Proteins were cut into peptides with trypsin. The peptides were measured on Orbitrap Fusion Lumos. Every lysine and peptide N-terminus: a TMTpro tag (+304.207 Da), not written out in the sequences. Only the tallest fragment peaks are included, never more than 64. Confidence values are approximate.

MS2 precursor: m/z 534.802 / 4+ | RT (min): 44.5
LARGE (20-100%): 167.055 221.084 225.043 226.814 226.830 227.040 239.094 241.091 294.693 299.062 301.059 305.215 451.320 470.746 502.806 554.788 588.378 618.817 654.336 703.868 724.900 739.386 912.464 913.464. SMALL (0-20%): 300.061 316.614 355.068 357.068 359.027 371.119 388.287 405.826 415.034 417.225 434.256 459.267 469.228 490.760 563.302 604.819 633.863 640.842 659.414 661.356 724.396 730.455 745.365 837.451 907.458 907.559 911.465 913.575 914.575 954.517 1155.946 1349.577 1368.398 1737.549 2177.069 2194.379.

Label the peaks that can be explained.
  451.32 y1 +K
  588.38 y2 +H
  294.69 y2++
  659.41 y3 +A
  730.46 y4 +A
  434.26 b1 +E
  417.23 b5++
  490.76 b6++ +F
  554.79 b7++ +Q
  618.82 b8++ +Q
  654.34 b9++ +A
  703.87 b10++ +V
  739.39 b11++ +A
  305.22 intact tag

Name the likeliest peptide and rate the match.
ERGEGFQQAVAAHK [almost certain]

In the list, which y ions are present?
y1, y2, y3 and y4.

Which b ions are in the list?
b1, b5, b6, b7, b8, b9, b10 and b11.

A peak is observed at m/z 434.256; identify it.
You are looking at b1 at m/z 434.256, which corresponds to the first residue (E), charge 1+.